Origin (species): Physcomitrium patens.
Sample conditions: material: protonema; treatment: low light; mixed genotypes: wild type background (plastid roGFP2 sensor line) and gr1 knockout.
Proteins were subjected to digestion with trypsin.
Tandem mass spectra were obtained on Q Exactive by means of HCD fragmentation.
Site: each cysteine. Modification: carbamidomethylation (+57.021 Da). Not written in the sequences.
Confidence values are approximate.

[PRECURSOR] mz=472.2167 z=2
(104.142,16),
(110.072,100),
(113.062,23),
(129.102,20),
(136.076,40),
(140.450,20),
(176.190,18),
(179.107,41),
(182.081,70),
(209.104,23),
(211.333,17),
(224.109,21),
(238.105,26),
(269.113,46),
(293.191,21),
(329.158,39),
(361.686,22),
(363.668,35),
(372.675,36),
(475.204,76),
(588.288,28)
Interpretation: HAEHISSY
Certainty: 0.99
Alternative assignments: none
Mods: none
Theoretical neutral mass: 942.4195 Da
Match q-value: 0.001
Species: Physcomitrium patens
Measured neutral mass: 942.419 Da
Peptide ends: one end was not made by the enzyme
Stretches of unproven order: H1-A2, E3-H4
Identified fragments: 110.07 is imm(H) | 136.08 is imm(Y) | 182.08 is y1+ | 209.10 is b2+ | 238.11 is b4++ | 269.11 is y2+ | 329.16 is b6-H2O++ | 372.68 is b7-H2O++ | 475.20 is b4+ | 588.29 is b5+